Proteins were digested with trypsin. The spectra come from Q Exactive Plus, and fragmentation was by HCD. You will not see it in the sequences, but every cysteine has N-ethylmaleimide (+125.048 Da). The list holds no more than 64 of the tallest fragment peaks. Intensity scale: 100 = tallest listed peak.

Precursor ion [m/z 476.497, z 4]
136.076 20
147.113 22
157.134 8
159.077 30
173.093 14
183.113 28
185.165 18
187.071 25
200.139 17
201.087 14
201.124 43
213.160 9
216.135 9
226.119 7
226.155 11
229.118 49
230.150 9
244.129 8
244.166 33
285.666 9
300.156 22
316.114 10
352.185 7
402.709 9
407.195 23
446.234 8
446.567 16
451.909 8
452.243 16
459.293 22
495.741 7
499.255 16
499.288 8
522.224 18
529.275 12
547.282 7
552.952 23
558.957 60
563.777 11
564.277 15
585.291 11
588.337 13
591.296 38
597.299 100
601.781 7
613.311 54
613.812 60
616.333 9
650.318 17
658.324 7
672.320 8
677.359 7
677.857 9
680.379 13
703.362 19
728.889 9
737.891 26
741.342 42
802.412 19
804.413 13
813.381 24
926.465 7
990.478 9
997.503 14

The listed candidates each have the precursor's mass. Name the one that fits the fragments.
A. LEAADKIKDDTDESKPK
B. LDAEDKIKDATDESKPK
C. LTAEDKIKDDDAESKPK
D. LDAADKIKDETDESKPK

Choice B, LDAEDKIKDATDESKPK. Totals of matched b and y ions: 11 for A, 21 for B, 7 for C and 15 for D.

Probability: 99%
Interpreted peaks: y16³⁺ at 597.299, y15³⁺ at 558.957, b2 at 229.118, a2 at 201.124, y2 at 244.166, internal DA-CO at 159.077, y13²⁺ at 737.891, internal DA at 187.071, b3 at 300.156, y4 at 459.293, y1 at 147.113, y14²⁺ at 802.412, y6 at 703.362, internal AT at 173.093, internal AE at 201.087, y12²⁺ at 680.379, y5 at 588.337, y7 at 804.413, y2-H2O at 226.155, internal DAE at 316.114, y7²⁺ at 402.709, y4²⁺ at 230.150, internal SK at 216.135, y5-H2O²⁺ at 285.666, y13-H2O²⁺ at 728.889, y11²⁺ at 616.333, y9 at 990.478, b6 at 672.320, internal DK at 244.129, y6²⁺ at 352.185, y9²⁺ at 495.741, b12²⁺ at 658.324